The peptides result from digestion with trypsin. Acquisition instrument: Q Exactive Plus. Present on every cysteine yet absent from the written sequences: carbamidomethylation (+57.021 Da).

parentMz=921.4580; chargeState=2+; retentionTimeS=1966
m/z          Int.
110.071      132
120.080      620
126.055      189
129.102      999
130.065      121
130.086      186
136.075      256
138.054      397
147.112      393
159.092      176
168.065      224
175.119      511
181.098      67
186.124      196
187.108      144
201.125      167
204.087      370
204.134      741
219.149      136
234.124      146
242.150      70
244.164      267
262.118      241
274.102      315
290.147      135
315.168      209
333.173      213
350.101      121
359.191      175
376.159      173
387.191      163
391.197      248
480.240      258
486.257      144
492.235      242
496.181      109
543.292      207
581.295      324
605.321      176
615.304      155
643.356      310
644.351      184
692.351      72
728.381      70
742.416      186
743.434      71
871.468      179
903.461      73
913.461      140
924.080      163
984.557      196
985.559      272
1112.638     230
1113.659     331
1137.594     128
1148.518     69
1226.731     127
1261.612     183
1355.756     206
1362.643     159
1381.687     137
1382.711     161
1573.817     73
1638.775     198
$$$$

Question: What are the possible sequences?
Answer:
#1 NFNITDRGETITFEGK [high, 99%]

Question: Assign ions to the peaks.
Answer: 120.080 (imm. F), 129.102 (y1-H2O), 130.086 (y1-NH3), 147.112 (y1), 186.124 (y2-H2O), 187.108 (y2-NH3), 204.134 (y2), 234.124 (a2), 262.118 (b2), 315.168 (y3-H2O), 333.173 (y3), 376.159 (b3), 480.240 (y4), 581.295 (y5), 1137.594 (y10), 1148.518 (b10), 1261.612 (b11), 1362.643 (b12), 1638.775 (b14)

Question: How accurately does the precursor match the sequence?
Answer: We calculate m/z 921.4550, so the error is +3.2 ppm.

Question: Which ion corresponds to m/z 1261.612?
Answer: For m/z 1261.612, the assignment is b11: the first 11 residues (NFNITDRGETI), charge 1+.

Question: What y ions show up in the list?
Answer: y1, y2, y3, y4, y5 and y10.

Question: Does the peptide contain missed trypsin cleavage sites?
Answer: The number of missed sites is 1: after R7.